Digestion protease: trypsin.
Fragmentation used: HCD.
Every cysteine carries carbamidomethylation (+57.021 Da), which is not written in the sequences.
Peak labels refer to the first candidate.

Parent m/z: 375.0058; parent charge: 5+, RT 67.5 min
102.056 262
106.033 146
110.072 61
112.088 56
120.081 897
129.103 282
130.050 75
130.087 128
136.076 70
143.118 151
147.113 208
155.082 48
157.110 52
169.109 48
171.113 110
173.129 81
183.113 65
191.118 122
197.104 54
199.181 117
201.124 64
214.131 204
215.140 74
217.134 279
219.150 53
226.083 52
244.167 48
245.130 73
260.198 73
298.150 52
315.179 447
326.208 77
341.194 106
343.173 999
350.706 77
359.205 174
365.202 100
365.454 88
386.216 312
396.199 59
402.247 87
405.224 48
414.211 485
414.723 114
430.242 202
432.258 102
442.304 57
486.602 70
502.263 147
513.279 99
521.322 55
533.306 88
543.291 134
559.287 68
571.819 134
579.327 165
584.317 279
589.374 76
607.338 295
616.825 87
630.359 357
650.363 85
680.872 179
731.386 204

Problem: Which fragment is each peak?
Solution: 147.11: y_1; 432.26: y_3; 533.31: y_4; 630.36: y_5; 571.82: y_9²⁺; 607.34: y_10²⁺; 405.22: y_10³⁺; 680.87: y_11²⁺; 486.60: y_12³⁺; 214.13: b_2; 343.17: b_3; 414.21: b_4; 129.10: y_1-H2O; 130.09: y_1-NH3; 197.10: b_2-NH3; 396.20: b_4-H2O; 315.18: a_3; 386.22: a_4; 217.13: int PF-CO; 245.13: int PF; 513.28: int QRID; 102.06: imm E; 112.09: imm R-NH3; 120.08: imm F

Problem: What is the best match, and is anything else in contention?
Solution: RGEAPFAQRIDPTREK (prob. 0.99)

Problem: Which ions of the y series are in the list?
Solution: y1, y3, y4, y5, y9, y10, y11 and y12.

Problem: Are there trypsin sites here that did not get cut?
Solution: The missed-cleavage count is 3, with no cut after R1, R9 and R14.

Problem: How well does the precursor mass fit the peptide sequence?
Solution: Theoretical m/z 375.0035; mass error +6.2 ppm.